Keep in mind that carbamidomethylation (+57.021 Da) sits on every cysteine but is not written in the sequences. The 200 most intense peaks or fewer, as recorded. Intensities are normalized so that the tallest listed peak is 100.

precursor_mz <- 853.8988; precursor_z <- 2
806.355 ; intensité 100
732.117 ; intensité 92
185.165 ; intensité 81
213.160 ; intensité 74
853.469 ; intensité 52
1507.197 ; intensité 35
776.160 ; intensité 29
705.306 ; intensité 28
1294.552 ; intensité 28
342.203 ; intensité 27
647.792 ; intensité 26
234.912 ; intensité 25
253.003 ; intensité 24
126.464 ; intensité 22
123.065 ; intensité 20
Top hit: IVEANM(ox)NLTDQEGEK
Certainty: 0.90
Theoretical neutral mass: 1705.7829 Da; Mass error: +0.1 ppm; Bond coverage: 5 of 14; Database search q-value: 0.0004; Neutral mass: 1705.783 Da
Labelled peaks:
y6: 705.306
y7: 806.355
y11: 1294.552
b2: 213.160
b3: 342.203
a2: 185.165

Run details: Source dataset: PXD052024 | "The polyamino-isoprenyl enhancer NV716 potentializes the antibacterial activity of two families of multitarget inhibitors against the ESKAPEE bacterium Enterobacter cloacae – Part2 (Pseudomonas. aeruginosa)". The specimen is from Pseudomonas aeruginosa BWHPSA046. Protein cleavage by trypsin. These spectra were measured on Q Exactive Plus. Fragment m/z values are singly charged equivalents where a charge could be assigned, and as recorded otherwise.